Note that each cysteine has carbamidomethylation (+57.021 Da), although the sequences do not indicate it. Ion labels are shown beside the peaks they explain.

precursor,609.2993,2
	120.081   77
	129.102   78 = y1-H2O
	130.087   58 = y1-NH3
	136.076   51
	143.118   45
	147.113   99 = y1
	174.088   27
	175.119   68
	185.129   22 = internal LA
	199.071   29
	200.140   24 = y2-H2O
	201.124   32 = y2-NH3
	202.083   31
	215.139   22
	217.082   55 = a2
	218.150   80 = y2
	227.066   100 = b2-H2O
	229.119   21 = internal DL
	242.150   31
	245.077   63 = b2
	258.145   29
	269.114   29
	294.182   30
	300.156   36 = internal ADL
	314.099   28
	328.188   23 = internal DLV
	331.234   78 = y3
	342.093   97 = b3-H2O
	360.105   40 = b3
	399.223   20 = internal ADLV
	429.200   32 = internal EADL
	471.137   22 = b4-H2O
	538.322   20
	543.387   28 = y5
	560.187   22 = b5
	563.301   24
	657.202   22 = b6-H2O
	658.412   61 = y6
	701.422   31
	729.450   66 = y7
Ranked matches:
1) (+42.01)-DSDEADLVLAK | 99%
PTMs: acetylation on the N-terminus
Monoisotopic mass: 1216.5823 Da
Precursor error: +1.4 ppm
Intensity explained: 67%
Organism: Homo sapiens
Measured neutral mass: 1216.584 Da
Stretches of unproven order: D1-S2, L7-V8

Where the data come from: Source organism: Homo sapiens. Experimental condition: clinical group: histologically normal; time: fetal; material: brain; extract: basic reversed-phase peptide fractionation; method: basic reversed-phase fractionation, LTQ Orbitrap Elite; fraction: 02. Peptides were generated by digestion with trypsin. Fragmentation by HCD.